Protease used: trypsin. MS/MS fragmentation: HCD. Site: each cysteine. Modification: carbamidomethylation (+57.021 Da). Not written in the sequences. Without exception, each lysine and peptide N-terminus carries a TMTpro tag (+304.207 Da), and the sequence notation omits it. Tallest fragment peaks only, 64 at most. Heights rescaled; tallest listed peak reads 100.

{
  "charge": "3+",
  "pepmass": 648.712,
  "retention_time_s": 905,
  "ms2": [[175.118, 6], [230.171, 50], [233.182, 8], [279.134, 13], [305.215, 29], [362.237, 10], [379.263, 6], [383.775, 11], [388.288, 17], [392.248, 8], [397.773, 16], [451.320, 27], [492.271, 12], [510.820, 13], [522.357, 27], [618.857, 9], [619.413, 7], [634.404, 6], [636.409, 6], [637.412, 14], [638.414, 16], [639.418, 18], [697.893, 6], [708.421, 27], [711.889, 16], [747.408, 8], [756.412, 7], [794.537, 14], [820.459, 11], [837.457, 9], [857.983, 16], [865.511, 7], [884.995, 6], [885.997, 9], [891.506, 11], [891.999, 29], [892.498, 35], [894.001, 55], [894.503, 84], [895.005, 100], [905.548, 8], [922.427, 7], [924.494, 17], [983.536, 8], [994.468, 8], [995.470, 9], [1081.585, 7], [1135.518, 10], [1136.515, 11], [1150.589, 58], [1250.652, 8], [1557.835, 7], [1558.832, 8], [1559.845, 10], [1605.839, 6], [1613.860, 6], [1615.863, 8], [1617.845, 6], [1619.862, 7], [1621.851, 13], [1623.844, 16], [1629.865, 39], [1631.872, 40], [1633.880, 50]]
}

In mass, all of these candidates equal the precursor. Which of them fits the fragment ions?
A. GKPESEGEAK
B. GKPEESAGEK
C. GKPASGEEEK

Answer: A
Series b and y, matched ions: 13 for A, 10 for B and 6 for C.

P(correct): 99%
Peak annotations: whole tag at 305.22, b1 at 362.24, b2 2+ at 397.77, y1 at 451.32, b4 2+ at 510.82, y2 at 522.36, b6 2+ at 618.86, y4 at 708.42, b8 2+ at 711.89, b9 2+ at 747.41, b2 at 794.54, y5 at 837.46, y6 at 924.49, y8 at 1150.59